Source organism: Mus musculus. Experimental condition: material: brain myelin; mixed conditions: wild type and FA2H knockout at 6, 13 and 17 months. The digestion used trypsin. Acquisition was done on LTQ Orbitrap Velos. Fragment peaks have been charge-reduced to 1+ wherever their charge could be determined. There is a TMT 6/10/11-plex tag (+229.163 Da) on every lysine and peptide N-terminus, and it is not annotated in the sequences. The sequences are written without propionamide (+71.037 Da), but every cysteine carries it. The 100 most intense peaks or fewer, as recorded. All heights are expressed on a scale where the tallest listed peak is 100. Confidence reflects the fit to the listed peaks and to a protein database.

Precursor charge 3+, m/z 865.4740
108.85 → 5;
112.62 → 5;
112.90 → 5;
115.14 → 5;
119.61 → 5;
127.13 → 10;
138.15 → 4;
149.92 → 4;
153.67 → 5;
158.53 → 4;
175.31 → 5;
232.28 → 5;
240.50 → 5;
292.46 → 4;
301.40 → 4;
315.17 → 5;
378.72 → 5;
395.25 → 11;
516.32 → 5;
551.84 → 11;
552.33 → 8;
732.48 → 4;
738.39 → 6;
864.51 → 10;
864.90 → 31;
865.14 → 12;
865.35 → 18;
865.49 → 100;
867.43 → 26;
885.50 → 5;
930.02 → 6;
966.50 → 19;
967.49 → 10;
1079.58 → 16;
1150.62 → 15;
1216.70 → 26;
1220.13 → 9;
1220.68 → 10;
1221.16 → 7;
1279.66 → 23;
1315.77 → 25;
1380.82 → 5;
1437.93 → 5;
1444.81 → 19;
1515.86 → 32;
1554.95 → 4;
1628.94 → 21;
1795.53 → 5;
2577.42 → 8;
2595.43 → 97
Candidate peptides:
#1 KSDLEANVEALVEESSFLR | 0.99
Modifications: only the fixed ones
Monoisotopic mass: 2593.4005 Da
Error: -0.1 ppm
Bonds covered: 10 of 18
Identified fragments: 738.39 is y6, 867.43 is y7, 966.50 is y8, 1079.58 is y9, 1150.62 is y10, 1279.66 is y11, 395.25 is b3(2+), 516.32 is b5(2+), 551.84 is b6(2+), 1216.70 is b7, 1315.77 is b8, 1444.81 is b9, 1515.86 is b10, 1628.94 is b11, 127.13 is reporter ion